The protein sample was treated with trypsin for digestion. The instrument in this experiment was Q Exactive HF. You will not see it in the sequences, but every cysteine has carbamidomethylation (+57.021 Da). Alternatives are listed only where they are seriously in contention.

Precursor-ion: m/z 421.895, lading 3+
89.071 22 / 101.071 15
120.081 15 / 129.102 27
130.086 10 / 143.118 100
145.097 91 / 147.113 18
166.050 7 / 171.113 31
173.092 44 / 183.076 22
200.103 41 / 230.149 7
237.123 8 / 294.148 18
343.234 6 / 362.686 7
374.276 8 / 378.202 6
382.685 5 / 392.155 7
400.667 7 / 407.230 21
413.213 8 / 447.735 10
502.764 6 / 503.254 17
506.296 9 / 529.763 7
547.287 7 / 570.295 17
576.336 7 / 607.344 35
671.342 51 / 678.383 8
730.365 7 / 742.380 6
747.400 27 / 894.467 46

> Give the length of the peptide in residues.
12 amino acid residues.

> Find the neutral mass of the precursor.
A neutral mass of 1262.663 Da follows from (m/z − 1.00728) × 3.

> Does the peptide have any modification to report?
No, nothing to report.

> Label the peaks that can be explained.
y1: 147.113
y3: 374.276
y5: 576.336
y7: 747.400
y8: 894.467
y8++: 447.735
y10++: 547.287
b2: 171.113
y1-H2O: 129.102
y1-NH3: 130.086
y9-H2O++: 502.764
y9-NH3++: 503.254
a2: 143.118
imm(Q): 101.071
imm(F): 120.081

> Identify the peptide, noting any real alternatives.
1) AVAQFGNSDKVK - very strong, 99%
Looks chimeric with: TATYLM(ox)K, charge 2, m/z 422.22; its peaks: b2 173.092, y2 294.148, y3 407.230, y4 570.295, y5 671.342, y6 742.380